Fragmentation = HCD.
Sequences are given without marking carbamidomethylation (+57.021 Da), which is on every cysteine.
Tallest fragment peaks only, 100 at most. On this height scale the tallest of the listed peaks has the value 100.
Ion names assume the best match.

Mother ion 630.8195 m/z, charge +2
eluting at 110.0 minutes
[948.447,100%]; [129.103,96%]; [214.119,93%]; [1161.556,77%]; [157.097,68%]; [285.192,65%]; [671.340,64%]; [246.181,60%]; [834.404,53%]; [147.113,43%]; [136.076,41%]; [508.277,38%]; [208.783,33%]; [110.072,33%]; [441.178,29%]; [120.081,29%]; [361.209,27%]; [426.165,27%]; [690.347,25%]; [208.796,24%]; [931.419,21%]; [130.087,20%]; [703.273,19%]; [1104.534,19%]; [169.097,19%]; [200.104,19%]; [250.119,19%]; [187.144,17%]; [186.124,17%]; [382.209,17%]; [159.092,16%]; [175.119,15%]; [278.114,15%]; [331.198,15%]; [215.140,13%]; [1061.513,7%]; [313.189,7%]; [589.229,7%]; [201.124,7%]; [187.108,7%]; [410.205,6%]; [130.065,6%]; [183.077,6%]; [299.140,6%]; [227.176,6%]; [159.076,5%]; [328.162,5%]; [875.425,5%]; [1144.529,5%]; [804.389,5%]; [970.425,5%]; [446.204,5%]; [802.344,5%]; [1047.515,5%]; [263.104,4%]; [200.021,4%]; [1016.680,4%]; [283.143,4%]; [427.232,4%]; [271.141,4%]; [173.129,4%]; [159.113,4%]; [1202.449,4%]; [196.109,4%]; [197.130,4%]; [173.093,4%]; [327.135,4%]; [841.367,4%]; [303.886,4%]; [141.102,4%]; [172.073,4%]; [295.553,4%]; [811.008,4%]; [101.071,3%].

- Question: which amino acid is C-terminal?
  The residue is lysine (K).

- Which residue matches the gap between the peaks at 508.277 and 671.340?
  The peaks are 163.063 apart, matching tyrosine (Y) with residue mass 163.063.

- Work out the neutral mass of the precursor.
  Applying (m/z − 1.00728) × 2 yields 1259.624 Da.

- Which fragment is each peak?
  y1 +K	147.113
y2 +V	246.181
y3 +N(+0.98)	361.209
y4 +F	508.277
y5 +Y	671.340
y6 +Y	834.404
y7 +N	948.447
y8 +V	1047.515
y9 +G	1104.534
y10 +G	1161.556
b2 +VG	157.097
b3 +G	214.119
b4 +V	313.189
b5 +N	427.232
y1-NH3	130.087
y7-NH3	931.419
y10-NH3	1144.529
b3-H2O	196.109
b5-NH3	410.205
a2	129.103
a3	186.124
a4	285.192
internal NY-CO	250.119
internal FN(+0.98)	263.104
internal GVN	271.141
internal NY	278.114
internal YY-CO	299.140
internal YY	327.135
internal GGVN	328.162
internal YFN(+0.98)	426.165
internal NYY	441.178
internal YYFN(+0.98)	589.229
imm(F)	120.081
imm(Y)	136.076

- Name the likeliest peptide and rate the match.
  {"VGGVNYYFN(+0.98)VK": 0.99}

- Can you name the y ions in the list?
  y1, y2, y3, y4, y5, y6, y7, y8, y9 and y10.

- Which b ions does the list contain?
  b2, b3, b4 and b5.

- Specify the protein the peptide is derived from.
  Cystatin-D (CST5, P28325), residues 79 to 89.

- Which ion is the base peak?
  The ion y7 gives the peak at m/z 948.447; it corresponds to the last 7 residues (NYYFNVK), charge 1+.